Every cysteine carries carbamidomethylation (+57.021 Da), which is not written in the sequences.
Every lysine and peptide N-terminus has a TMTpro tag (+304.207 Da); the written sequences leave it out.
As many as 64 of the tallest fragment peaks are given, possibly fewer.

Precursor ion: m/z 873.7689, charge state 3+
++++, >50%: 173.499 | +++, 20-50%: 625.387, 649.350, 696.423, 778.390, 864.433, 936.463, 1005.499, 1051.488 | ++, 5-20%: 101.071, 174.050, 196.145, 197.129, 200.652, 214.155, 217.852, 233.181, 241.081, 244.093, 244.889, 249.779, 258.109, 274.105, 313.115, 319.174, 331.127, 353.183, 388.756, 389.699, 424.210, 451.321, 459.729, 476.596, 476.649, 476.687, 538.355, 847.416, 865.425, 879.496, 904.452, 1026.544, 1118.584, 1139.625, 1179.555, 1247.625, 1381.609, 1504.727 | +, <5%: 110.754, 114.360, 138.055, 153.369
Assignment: ESQESADQSDVIDSQASSK
Chance of being right: 0.99
Mods: only the fixed ones
Elemental formula: C94[13C]14H177N25[15N]4O45
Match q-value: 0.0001
Protein: Osteopontin (Spp1, P10923)
Position in protein: 230-248
Fragment matches: imm(Q) 101.071, DQ internal 244.093, QE internal 258.109, SAD internal 274.105, DQS-18 internal 313.115, DQS internal 331.127, y1 451.321, y2 538.355, y3 625.387, b3 649.350, y4 696.423, b4 778.390, b5-18 847.416, b5 865.425, b6 936.463, y7 1026.544, b7 1051.488, y8 1139.625, b8 1179.555, b10 1381.609

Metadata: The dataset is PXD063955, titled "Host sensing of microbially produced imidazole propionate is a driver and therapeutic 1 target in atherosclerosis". The sample analysed here came from Mus musculus. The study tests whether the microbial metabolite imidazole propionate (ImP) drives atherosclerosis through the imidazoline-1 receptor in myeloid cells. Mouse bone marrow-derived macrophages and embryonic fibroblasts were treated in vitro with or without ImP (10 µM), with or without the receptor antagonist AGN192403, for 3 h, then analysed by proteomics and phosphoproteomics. Digested with trypsin. The instrument was Orbitrap Fusion, and the fragmentation method was HCD.